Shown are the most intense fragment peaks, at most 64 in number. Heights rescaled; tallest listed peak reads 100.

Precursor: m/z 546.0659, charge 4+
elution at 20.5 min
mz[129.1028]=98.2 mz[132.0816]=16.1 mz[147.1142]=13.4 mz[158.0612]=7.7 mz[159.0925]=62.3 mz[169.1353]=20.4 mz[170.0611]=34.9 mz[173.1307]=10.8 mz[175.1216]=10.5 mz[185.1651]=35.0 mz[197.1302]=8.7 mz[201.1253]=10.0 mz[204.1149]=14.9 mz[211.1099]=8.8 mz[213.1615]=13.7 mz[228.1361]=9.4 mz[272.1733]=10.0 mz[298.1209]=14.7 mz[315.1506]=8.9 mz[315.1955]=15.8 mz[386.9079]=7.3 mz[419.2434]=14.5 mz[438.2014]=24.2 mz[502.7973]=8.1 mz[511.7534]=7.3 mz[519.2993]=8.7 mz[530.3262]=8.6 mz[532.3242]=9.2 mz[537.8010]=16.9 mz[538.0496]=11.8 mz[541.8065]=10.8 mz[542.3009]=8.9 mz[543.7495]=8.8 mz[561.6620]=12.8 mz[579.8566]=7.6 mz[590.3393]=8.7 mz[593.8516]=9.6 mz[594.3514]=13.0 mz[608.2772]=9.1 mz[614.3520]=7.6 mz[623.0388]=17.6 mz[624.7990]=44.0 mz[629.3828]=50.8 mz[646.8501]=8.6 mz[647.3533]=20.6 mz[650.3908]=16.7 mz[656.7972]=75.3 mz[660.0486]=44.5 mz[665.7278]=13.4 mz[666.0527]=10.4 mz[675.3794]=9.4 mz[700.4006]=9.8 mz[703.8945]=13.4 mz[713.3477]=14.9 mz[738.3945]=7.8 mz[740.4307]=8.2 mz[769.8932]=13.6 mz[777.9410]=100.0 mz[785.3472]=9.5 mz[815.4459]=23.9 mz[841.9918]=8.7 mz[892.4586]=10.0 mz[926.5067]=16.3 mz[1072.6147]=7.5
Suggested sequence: WQALKPGTKVEKGEPLFPR - 99%
Theoretical neutral mass: 2180.2106 Da
Mass error: +10.9 ppm
Share of listed intensity explained: 37%
Backbone bonds with an ion: 11 of 18
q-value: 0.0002
Protein: Methionine--tRNA ligase (metG, A0A8S0WVU4)
Position in protein: 519-537
Residues the ladder does not order: A3-L4, P6-T8, K9-K12, G13-E14
Marked peaks: 159.0925: immonium W, 175.1216: y1, 272.1733: y2, 298.1209: b2-NH3, 315.1506: b2, 315.1955: y5++, 419.2434: y3, 532.3242: y4, 541.8065: precursor-NH3++++, 561.6620: y15+++, 623.0388: y17+++, 629.3828: y5, 650.3908: y11++, 665.7278: y18+++, 675.3794: b12-NH3++, 703.8945: b13-NH3++, 777.9410: y14++, 815.4459: y7, 841.9918: y15++, 926.5067: y8-NH3

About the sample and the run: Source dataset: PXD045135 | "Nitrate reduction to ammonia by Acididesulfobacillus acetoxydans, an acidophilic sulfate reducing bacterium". Organism of origin: Acididesulfobacillus acetoxydans. Sample details: strain: DSM 29876; material: cells; medium: anoxic basal medium with glycerol and yeast extract; time: mid-exponential phase; treatment: sulfate as electron acceptor (20 mM sulfate). Proteolysis was carried out with trypsin. The spectra come from Orbitrap Exploris 480, and fragmentation was by HCD.